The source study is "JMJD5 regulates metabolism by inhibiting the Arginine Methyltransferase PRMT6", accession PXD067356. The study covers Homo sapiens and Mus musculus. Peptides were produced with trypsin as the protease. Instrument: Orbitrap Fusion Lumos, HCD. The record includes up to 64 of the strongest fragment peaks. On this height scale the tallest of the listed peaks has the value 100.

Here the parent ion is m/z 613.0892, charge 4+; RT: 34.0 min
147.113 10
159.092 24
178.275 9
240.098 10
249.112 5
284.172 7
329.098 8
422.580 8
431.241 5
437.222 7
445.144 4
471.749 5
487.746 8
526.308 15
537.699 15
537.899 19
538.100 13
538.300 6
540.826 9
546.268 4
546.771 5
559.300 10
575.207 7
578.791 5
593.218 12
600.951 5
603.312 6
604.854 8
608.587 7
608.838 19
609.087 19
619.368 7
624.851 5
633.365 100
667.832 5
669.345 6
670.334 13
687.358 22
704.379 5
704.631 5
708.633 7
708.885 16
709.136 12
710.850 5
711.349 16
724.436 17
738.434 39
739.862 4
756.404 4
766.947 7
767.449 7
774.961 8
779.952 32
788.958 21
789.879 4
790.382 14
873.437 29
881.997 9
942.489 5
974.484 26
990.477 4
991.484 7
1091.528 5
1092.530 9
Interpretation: KRTVRPWGVQGPLTWQQFHK
Chance of being right: 99%
Next best: n/a
Modified residues: none | Molecular formula: C114H173N35O26 | Precursor error: -0.6 ppm | Intensity explained: 59% | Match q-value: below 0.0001 | Precursor neutral mass: 2448.328 Da
Fragment assignments: 147.113 -> y1; 159.092 -> Imm-W; 284.172 -> y2; 422.580 -> b11+++; 431.241 -> y3; 437.222 -> y6++; 487.746 -> y7++; 526.308 -> b14+++; 540.826 -> b9++; 559.300 -> y4; 604.854 -> b10++; 608.587 -> parent-H2O++++; 608.838 -> parent-NH3++++; 609.087 -> parent-NH3++++ isotope; 624.851 -> b11-NH3++; 633.365 -> b11++; 670.334 -> y5-NH3; 687.358 -> y5; 738.434 -> b13++; 779.952 -> b14-H2O++; 788.958 -> b14++; 873.437 -> y6; 881.997 -> b15++; 974.484 -> y7